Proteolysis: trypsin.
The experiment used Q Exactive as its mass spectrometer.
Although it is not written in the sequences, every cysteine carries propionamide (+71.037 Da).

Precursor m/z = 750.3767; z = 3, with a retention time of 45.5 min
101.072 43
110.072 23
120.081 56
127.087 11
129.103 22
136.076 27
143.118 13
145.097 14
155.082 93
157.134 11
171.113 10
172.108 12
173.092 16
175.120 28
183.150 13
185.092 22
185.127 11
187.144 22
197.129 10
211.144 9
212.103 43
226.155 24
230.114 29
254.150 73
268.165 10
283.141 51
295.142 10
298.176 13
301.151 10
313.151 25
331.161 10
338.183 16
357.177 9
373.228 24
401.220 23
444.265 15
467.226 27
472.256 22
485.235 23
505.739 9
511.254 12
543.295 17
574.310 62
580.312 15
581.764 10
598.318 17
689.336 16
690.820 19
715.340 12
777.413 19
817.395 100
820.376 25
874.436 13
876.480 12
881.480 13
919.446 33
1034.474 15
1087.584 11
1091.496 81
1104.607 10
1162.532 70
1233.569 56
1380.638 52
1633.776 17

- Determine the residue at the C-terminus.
  Arginine [R].

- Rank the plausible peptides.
  ATQTTIPGVFAAGDVMDHVYR 99%

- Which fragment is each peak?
  - 175.120: y1+ +R
- 338.183: y2+ +Y
- 574.310: y4+ +HV
- 689.336: y5+ +D
- 820.376: y6+ +M
- 919.446: y7+ +V
- 1034.474: y8+ +D
- 1091.496: y9+ +G
- 1162.532: y10+ +A
- 581.764: y10++
- 1233.569: y11+ +A
- 1380.638: y12+ +F
- 690.820: y12++
- 1633.776: y15+ +PGV
- 817.395: y15++
- 173.092: b2+ +AT
- 301.151: b3+ +Q
- 1087.584: b11+
- 155.082: b2-H2O+
- 283.141: b3-H2O+
- 485.235: b5-H2O+
- 598.318: b6-H2O+
- 145.097: a2+
- 183.150: int. IP-CO
- 211.144: int. IP
- 212.103: int. TQ-H2O
- 230.114: int. TQ
- 254.150: int. PGV
- 268.165: int. IPG
- 313.151: int. TQT-H2O
- 331.161: int. TQT
- 401.220: int. PGVF
- 472.256: int. PGVFA
- 543.295: int. PGVFAA
- 101.072: Imm-Q
- 110.072: Imm-H
- 120.081: Imm-F
- 136.076: Imm-Y

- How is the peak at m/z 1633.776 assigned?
  The annotation at m/z 1633.776 is y15+, which stands for the last 15 residues (PGVFAAGDVMDHVYR), charge 1+.

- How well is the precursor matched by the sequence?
  Against the calculated m/z of 750.3722, the error is +6.0 ppm.

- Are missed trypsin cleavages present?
  The peptide contains none.

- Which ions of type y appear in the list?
  y1, y2, y4, y5, y6, y7, y8, y9, y10, y11, y12 and y15.